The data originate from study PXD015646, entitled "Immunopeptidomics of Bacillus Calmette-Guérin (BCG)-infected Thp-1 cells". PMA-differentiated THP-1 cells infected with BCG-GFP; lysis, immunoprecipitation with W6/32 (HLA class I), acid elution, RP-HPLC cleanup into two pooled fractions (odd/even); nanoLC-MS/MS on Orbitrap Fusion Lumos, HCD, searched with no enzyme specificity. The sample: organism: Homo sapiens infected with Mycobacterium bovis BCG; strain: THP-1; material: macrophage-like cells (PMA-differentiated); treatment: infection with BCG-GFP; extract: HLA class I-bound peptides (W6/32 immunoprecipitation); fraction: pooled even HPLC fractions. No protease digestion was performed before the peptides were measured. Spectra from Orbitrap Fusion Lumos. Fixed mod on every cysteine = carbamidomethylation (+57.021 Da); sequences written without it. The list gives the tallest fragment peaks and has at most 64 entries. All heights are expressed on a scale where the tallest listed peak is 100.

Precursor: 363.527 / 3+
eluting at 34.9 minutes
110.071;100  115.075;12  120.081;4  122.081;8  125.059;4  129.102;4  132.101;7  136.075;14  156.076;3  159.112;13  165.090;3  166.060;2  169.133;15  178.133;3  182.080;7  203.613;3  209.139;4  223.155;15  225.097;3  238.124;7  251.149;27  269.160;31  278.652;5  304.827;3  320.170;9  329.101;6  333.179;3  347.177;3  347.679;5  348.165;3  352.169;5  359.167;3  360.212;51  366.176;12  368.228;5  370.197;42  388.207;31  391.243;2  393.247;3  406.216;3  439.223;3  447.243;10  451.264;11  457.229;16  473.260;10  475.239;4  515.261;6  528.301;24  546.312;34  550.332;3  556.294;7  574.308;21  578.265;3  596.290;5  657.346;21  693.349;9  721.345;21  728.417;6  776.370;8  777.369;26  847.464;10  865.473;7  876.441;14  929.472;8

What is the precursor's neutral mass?
1087.559 Da, the result of (m/z minus 1.00728) times 3.

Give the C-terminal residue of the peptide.
The residue is leucine or isoleucine (L/I).

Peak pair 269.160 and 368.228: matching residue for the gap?
The gap equals 99.068 and corresponds to valine (V), which has a residue mass of 99.068.

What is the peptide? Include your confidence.
HLHSVM[Oxidation]VHL
Probability: 99%

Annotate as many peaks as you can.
[(132.101, "y1"), (269.160, "y2"), (368.228, "y3"), (515.261, "y4"), (251.149, "b2"), (388.207, "b3"), (475.239, "b4"), (238.124, "b4²⁺"), (574.308, "b5"), (721.345, "b6"), (451.264, "y4-CH4SO"), (550.332, "y5-CH4SO"), (370.197, "b3-H2O"), (457.229, "b4-H2O"), (556.294, "b5-H2O"), (278.652, "b5-H2O²⁺"), (657.346, "b6-CH4SO"), (352.169, "b6-H2O²⁺"), (223.155, "a2"), (360.212, "a3"), (447.243, "a4"), (546.312, "a5"), (693.349, "a6"), (225.097, "internal HS"), (110.071, "imm. H")]

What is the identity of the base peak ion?
m/z 110.071, ion imm. H, the immonium ion of histidine.

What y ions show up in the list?
y1, y2, y3 and y4.

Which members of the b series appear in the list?
b2, b3, b4, b5 and b6.

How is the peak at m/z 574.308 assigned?
The ion b5 gives the peak at m/z 574.308; it corresponds to the first 5 residues (HLHSV), charge 1+.